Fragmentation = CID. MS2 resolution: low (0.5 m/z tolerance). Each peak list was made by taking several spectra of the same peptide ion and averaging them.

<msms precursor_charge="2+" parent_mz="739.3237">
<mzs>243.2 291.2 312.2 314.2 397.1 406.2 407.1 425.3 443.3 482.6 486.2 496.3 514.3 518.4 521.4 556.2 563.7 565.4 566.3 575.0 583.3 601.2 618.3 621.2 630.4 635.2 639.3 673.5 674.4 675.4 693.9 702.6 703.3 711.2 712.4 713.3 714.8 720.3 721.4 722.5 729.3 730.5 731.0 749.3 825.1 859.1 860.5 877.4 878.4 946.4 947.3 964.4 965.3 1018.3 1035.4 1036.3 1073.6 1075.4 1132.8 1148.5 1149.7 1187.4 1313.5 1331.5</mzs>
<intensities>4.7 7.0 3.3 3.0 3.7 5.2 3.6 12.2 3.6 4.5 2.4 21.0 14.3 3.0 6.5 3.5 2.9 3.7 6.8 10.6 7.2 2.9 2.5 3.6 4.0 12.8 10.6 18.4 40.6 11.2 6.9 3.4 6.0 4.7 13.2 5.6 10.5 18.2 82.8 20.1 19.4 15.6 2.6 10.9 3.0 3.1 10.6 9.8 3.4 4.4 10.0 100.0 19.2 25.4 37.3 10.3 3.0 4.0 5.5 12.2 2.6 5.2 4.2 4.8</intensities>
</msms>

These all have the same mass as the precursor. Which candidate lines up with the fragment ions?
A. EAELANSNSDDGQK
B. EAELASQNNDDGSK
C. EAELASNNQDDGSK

The answer is B.

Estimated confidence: firm, 99%
Ions assigned: 291.2 is y3 | 312.2 is b3-H2O | 406.2 is y4 | 425.3 is b4-H2O | 443.3 is b4 | 482.6 is y9 2+ | 486.2 is a5 | 496.3 is b5-H2O | 514.3 is b5 | 518.4 is y10 2+ | 575.0 is y11 2+ | 583.3 is b6-H2O | 601.2 is b6 | 618.3 is y6-NH3 | 635.2 is y6 | 639.3 is y12 2+ | 729.3 is b7 | 749.3 is y7 | 877.4 is y8 | 878.4 is y8 M+1 | 946.4 is y9-H2O | 947.3 is y9-NH3 | 964.4 is y9 | 965.3 is y9 M+1 | 1018.3 is y10-NH3 | 1035.4 is y10 | 1036.3 is y10 M+1 | 1148.5 is y11 | 1149.7 is y11 M+1 | 1187.4 is b11 | 1313.5 is b13-H2O | 1331.5 is b13